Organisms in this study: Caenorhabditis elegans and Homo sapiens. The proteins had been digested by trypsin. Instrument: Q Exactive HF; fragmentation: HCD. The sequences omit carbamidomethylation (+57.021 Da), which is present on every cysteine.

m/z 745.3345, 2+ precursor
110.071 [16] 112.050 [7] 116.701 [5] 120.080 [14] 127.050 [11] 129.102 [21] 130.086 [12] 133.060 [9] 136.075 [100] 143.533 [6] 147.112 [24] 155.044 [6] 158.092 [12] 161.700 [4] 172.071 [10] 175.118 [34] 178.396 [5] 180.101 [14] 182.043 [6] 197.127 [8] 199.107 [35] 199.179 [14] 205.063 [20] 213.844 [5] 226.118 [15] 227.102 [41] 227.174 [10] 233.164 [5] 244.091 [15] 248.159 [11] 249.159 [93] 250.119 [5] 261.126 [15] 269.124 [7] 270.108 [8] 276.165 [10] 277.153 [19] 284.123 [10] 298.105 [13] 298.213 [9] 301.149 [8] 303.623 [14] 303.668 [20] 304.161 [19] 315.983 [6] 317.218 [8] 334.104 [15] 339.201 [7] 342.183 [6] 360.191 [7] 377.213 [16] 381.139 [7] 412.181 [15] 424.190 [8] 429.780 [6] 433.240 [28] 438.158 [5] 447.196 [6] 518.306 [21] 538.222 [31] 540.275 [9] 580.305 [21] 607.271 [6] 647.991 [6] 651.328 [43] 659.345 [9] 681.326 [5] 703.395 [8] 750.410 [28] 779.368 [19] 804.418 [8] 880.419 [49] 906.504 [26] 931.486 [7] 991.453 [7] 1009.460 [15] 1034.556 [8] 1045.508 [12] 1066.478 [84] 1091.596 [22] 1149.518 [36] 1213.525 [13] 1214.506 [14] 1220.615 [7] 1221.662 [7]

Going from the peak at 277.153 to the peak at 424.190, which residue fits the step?
The gap amounts to 147.037; the matching residue is methionine (M) with oxidation at residue mass 147.035.

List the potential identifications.
YLM[+15.9949]GETQ[+0.9840]LCTTR
Assignment confidence: 95%

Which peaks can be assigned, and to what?
136.08 [Imm-Y], 158.09 [y1-NH3], 175.12 [y1], 249.16 [a2], 276.17 [y2], 277.15 [b2], 334.10 [M[+15.9949]GE internal], 360.19 [y3-NH3], 377.21 [y3], 424.19 [b3], 779.37 [y6], 880.42 [y7], 991.45 [y8-H2O], 1009.46 [y8], 1066.48 [y9], 1149.52 [y10-CH4SO], 1213.53 [y10], 1214.51 [b10]

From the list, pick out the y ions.
y1, y2, y3, y6, y7, y8, y9 and y10.

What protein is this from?
rRNA-processing protein UTP23 homolog (UTP23, Q9BRU9, Homo sapiens), residues 52 to 63.